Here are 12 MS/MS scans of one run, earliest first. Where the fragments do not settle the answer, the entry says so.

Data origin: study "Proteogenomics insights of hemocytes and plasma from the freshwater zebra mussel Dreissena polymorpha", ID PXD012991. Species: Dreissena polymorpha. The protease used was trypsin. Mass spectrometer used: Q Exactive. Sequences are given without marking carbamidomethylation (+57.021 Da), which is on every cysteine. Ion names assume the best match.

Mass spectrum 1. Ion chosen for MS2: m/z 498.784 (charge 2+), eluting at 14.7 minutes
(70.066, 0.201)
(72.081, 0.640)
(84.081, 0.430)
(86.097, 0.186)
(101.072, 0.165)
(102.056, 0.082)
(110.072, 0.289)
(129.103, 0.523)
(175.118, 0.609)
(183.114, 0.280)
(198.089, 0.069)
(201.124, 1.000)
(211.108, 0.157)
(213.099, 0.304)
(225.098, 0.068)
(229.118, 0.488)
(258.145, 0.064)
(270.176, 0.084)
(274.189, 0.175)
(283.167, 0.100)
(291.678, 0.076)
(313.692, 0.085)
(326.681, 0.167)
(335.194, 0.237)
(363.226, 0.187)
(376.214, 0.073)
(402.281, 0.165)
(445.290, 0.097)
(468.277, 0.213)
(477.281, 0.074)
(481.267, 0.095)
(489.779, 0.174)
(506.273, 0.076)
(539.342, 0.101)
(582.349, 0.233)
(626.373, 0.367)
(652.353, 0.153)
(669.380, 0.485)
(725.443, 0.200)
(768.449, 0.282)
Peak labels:
- 201.124: a2
- 72.081: V immonium
- 175.118: y1
- 229.118: b2
- 669.380: y5
- 110.072: H immonium
- 768.449: y6
- 335.194: y5²⁺
- 582.349: y4
- 274.189: y2
- 489.779: precursor-H2O²⁺
- 326.681: y5-NH3²⁺
- 211.108: b2-H2O
- 652.353: y5-NH3
- 283.167: y4-NH3²⁺
- 445.290: y3
- 102.056: a1
- 291.678: y4²⁺
- 376.214: y6-NH3²⁺
- 225.098: int. SH
Best candidate: EVVSHK[Carbamyl]VR, fairly confident
Molecular formula: C42H73N15O13 | Monoisotopic mass: 995.5512 Da | Protein: Prohibitin (DPMN_007351, A0A9D4RVY5) | Residues the ladder does not order: E1-V2

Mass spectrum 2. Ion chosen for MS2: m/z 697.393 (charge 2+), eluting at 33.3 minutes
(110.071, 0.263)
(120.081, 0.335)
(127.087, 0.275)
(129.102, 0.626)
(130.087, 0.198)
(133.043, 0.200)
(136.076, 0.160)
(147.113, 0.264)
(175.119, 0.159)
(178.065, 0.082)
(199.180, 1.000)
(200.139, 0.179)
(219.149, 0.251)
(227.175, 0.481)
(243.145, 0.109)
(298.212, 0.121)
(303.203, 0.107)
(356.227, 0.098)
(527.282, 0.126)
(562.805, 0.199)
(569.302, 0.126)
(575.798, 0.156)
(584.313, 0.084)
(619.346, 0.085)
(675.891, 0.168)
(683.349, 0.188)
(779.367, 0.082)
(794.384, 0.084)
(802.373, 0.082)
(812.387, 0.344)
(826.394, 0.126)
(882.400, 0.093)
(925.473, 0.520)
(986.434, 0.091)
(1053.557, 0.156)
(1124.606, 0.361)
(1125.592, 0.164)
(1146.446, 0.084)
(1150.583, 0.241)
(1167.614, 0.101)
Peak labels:
- 199.180: a2
- 129.102: y1-H2O
- 925.473: y8
- 227.175: b2
- 812.387: y7
- 147.113: y1
- 110.071: H immonium
- 1150.583: y10-NH3
- 130.087: y1-NH3
- 683.349: y6
- 575.798: y10-NH3²⁺
- 569.302: y5
- 298.212: b3
- 243.145: int. AK[Carbamyl]
- 303.203: y3
- 1167.614: y10
- 356.227: b6²⁺
- 584.313: y10²⁺
- 794.384: y7-H2O
Best candidate: IIAK[Carbamyl]IENHEGVK, fairly confident
Molecular formula: C61H104N18O19 | Monoisotopic mass: 1392.7725 Da | Protein: Pyruvate kinase (DPMN_181123, A0A9D4I507) | Residues the ladder does not order: H8-E9, G10-V11

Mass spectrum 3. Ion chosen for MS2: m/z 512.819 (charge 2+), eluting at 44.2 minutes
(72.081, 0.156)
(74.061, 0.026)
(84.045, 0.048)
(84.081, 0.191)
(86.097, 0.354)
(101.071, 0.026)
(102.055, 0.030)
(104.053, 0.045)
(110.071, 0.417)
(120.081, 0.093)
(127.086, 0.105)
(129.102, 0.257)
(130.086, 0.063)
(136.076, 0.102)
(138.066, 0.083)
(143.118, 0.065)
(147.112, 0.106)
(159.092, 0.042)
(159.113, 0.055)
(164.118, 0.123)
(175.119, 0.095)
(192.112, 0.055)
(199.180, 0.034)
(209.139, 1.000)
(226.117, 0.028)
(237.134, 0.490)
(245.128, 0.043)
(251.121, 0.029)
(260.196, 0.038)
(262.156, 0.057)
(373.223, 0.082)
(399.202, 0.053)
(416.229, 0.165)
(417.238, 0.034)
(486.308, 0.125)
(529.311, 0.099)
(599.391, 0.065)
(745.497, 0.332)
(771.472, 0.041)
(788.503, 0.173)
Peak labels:
- 209.139: a2
- 237.134: b2
- 110.071: H immonium
- 86.097: L/I immonium
- 129.102: y1-H2O
- 84.081: K-NH3 immonium
- 788.503: y6
- 416.229: int. PFK[Carbamyl]
- 72.081: V immonium
- 147.112: y1
- 529.311: int. PFK[Carbamyl]I
- 120.081: F immonium
- 130.086: y1-NH3
- 245.128: int. PF
- 771.472: y6-NH3
- 260.196: y2
Best candidate: HVPFK[Carbamyl]IIK, doubtful

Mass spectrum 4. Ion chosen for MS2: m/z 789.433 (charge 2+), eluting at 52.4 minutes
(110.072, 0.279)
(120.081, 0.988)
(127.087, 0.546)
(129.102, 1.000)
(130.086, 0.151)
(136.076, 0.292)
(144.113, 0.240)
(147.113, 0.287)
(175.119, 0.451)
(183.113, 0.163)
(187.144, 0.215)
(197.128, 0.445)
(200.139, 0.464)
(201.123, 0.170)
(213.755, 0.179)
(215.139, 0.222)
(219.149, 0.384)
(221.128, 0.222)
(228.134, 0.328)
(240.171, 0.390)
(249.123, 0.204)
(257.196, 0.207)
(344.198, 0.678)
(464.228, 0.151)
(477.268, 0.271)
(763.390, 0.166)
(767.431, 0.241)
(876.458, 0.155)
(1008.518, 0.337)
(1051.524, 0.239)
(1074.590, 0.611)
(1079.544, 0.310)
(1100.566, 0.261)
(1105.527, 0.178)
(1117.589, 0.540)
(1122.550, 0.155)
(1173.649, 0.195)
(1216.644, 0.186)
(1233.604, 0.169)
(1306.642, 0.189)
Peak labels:
- 129.102: y1-H2O
- 120.081: F immonium
- 344.198: b3-H2O
- 1117.589: y11
- 200.139: y2-H2O
- 197.128: b2-H2O
- 147.113: y1
- 477.268: y5
- 1100.566: y11-NH3
- 215.139: b2
- 187.144: a2
- 1216.644: y12
- 201.123: y2-NH3
- 130.086: y1-NH3
Best candidate: ITFVGGNQLK[Carbamyl]TTGAK, doubtful

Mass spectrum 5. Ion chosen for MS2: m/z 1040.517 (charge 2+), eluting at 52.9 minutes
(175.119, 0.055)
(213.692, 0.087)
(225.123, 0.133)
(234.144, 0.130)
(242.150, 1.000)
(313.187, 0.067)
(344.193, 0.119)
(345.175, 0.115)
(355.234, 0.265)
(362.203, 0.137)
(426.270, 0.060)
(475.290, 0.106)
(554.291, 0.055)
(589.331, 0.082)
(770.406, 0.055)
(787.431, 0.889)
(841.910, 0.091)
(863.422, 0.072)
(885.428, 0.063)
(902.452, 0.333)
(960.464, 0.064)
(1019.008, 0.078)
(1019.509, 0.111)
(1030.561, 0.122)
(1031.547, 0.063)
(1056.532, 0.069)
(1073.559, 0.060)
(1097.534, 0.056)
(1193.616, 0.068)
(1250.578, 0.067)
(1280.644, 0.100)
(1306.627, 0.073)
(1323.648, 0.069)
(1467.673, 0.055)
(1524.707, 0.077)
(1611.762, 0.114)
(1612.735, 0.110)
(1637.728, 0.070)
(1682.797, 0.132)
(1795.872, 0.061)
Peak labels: nothing assigned
Best candidate: unidentified

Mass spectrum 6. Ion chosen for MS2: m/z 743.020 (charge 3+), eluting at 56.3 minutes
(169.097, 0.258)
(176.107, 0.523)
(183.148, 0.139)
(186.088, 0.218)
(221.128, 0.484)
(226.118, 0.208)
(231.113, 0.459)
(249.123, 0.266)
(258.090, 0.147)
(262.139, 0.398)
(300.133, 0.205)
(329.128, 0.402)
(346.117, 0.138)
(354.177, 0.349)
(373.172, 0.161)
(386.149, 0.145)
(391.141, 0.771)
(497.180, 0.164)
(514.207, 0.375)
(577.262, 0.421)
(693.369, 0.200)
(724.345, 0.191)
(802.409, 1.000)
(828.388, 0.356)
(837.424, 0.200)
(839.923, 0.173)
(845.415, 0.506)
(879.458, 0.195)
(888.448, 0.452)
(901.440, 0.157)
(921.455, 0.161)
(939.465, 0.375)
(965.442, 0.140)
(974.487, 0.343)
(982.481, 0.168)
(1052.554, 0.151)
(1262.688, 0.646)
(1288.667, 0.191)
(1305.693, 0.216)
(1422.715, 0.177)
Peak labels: nothing assigned
Best candidate: not identified

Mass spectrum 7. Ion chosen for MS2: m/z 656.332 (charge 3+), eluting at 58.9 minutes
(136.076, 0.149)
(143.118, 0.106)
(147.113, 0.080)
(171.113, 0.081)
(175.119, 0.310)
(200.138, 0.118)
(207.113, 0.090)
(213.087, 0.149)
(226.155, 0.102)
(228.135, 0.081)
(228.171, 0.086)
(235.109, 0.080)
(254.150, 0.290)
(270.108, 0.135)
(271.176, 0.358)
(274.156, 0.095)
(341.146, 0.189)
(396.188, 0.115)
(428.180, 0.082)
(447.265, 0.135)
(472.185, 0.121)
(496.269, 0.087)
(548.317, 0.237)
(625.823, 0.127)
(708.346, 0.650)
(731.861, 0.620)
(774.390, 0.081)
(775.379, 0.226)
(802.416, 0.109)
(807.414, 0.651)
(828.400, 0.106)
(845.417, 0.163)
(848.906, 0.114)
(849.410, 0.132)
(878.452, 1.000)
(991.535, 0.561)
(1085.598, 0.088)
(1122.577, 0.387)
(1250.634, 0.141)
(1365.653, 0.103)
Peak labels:
- 878.452: y8
- 807.414: y7
- 708.346: y6
- 731.861: y14²⁺
- 991.535: y9
- 1122.577: y10
- 271.176: b2
- 175.119: y1
- 254.150: b2-NH3
- 548.317: y5
- 775.379: y15²⁺
- 341.146: int. PDGA
- 845.417: b8
- 213.087: int. PD
- 1250.634: y12
- 447.265: y4
- 270.108: int. PDG
- 849.410: y16²⁺ isotope
- 625.823: y12²⁺
- 472.185: int. PDGAM
- 848.906: y16²⁺
- 143.118: int. AV-CO
- 1365.653: y13
- 207.113: int. FS-CO
- 496.269: y9²⁺
- 171.113: int. AV
- 235.109: int. FS
Best candidate: VK[Carbamyl]FSPDGAMLAVCTGSKR, leaning; or [Carbamyl]-VKFSPDGAMLAVCTGSKR, doubtful
Protein: Actin-interacting protein 1 (DPMN_067176, A0A9D4BL51)

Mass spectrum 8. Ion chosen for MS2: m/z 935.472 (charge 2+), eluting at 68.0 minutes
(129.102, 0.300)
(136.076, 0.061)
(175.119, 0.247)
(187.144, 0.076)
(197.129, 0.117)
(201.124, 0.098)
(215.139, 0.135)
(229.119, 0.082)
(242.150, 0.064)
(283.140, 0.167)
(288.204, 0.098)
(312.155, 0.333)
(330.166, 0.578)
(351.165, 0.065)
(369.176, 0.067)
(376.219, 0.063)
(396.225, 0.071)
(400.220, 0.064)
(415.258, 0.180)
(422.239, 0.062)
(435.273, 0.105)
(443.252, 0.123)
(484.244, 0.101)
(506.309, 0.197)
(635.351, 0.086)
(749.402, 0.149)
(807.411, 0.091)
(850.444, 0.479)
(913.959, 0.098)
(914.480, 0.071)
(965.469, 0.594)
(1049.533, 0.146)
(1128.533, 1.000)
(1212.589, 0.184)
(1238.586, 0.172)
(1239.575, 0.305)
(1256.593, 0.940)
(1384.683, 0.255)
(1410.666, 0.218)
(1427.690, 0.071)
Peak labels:
- 1128.533: y9
- 1256.593: y10
- 965.469: y8
- 330.166: b3
- 850.444: y7
- 312.155: b3-H2O
- 1239.575: y10-NH3
- 175.119: y1
- 1410.666: y11-NH3
- 506.309: y4
- 415.258: a4
- 1238.586: y10-H2O
- 749.402: y6
- 215.139: b2
- 443.252: b4
- 197.129: b2-H2O
- 435.273: y3
- 288.204: y2
- 201.124: int. DL-CO
- 635.351: y5
- 229.119: int. DL
- 187.144: a2
- 1427.690: y11
- 400.220: int. DLK[Carbamyl]
- 136.076: Y immonium
Best candidate: LTDLK[Carbamyl]QYDTNEAFLR, fairly confident
Molecular formula: C82H128N22O28 | Monoisotopic mass: 1868.9268 Da | Residues the ladder does not order: L1-T2

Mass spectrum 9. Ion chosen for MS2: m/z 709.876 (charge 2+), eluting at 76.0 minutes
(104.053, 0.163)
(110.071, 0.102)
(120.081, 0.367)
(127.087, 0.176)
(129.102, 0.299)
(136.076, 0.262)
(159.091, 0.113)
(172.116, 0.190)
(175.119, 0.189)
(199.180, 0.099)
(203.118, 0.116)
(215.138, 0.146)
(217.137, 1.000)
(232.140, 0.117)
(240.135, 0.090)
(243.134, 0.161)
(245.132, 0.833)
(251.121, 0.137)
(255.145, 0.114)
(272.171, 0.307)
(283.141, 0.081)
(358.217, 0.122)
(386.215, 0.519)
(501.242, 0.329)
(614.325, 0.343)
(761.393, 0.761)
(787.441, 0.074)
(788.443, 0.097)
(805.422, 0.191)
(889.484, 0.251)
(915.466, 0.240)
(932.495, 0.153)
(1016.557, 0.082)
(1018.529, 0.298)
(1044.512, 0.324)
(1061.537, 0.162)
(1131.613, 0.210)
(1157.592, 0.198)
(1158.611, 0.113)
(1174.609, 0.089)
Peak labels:
- 217.137: a2
- 245.132: b2
- 761.393: y6
- 386.215: y3
- 120.081: F immonium
- 614.325: y5
- 501.242: y4
- 1044.512: y8-NH3
- 272.171: y2
- 915.466: y7-NH3
- 1157.592: y9-NH3
- 805.422: b6
- 175.119: y1
- 104.053: M immonium
- 1061.537: y8
- 243.134: int. IE
- 932.495: y7
- 215.138: int. IE-CO
- 358.217: b3
- 255.145: y2-NH3
Best candidate: MLIEK[Carbamyl]FIDNPR, fairly confident
Molecular formula: C63H103N17O18S | Monoisotopic mass: 1417.7388 Da | Protein: Propionyl-CoA carboxylase alpha chain, mitochondrial (DPMN_138067, A0A9D4JEA1) | Residues the ladder does not order: M1-L2

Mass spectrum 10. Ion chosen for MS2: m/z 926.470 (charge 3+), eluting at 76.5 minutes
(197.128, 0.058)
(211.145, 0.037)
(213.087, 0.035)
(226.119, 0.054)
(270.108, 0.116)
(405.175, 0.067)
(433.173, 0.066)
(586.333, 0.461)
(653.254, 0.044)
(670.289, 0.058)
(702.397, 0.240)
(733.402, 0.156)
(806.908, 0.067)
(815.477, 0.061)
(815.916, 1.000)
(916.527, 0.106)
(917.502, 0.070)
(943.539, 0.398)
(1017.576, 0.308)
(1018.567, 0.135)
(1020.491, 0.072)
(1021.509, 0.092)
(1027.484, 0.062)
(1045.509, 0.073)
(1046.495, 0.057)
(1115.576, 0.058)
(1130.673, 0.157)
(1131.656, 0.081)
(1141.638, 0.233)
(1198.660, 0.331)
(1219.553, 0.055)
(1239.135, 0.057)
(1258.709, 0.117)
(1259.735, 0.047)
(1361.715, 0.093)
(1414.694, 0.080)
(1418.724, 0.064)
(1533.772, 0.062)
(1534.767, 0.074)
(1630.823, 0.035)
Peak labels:
- 1017.576: y8
- 702.397: y5
- 1130.673: y9
- 1258.709: y10
- 916.527: y7
- 815.477: y6
- 1239.135: y21²⁺
- 1219.553: b10
Best candidate: WNGYCVRDPASNVQITTIPW[Dioxidation]IVR, doubtful

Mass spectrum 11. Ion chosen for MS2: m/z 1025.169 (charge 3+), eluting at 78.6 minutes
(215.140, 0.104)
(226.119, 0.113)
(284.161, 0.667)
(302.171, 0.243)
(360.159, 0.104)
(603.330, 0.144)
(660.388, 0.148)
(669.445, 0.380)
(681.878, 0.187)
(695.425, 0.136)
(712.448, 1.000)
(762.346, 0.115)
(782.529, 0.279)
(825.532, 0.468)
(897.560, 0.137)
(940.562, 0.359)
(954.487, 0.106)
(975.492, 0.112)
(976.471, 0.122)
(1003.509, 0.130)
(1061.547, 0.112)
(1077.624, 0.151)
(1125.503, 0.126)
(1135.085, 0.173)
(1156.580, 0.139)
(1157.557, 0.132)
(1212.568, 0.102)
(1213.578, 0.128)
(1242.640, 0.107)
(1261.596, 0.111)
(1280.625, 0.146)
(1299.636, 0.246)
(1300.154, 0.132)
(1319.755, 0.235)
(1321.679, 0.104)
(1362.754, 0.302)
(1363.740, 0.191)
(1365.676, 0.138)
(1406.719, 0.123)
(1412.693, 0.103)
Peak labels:
- 712.448: y6
- 284.161: b3-H2O
- 825.532: y7
- 940.562: y8
- 1362.754: y12
- 302.171: b3
- 681.878: y12²⁺
- 1077.624: y9
- 1156.580: y20²⁺
- 695.425: y6-NH3
- 762.346: b13²⁺
- 975.492: y17²⁺
- 1261.596: b11
- 215.140: int. TL
- 360.159: int. LMD
Best candidate: STLMDTLFNTHFDSTPSTHDLPGVK[Carbamyl]LR, tentative

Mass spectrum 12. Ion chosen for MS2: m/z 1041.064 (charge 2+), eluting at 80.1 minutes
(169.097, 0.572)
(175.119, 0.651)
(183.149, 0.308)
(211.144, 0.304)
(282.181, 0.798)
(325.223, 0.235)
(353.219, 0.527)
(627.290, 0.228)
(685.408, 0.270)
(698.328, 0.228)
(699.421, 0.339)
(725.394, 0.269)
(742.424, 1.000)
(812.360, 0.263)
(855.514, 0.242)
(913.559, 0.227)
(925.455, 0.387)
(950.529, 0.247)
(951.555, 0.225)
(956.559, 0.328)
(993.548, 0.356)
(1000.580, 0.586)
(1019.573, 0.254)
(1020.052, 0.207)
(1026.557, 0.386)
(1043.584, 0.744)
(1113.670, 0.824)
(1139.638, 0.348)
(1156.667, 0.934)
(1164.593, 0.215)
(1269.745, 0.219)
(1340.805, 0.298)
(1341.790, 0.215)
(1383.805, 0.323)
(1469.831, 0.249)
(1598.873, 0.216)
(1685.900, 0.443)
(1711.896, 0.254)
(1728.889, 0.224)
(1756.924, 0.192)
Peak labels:
- 742.424: y6
- 1156.667: y10
- 282.181: b3
- 1043.584: y9
- 175.119: y1
- 169.097: b2
- 353.219: b4
- 925.455: b9
- 1026.557: y9-NH3
- 1139.638: y10-NH3
- 956.559: y8
- 1383.805: y12
- 183.149: int. PL-CO
- 211.144: int. PL
- 685.408: y5
- 725.394: y6-NH3
- 1711.896: y15-NH3
- 855.514: y7
- 325.223: a4
- 698.328: b7
- 1728.889: y15
- 1269.745: y11
Best candidate: APLASEENILSTLGPK[Carbamyl]LER, fairly confident
Molecular formula: C90H153N25O31 | Monoisotopic mass: 2080.1164 Da | Protein: Uncharacterized protein (DPMN_091589, A0A9D4R041) | Residues the ladder does not order: A1-P2, S5-E7, P15-E18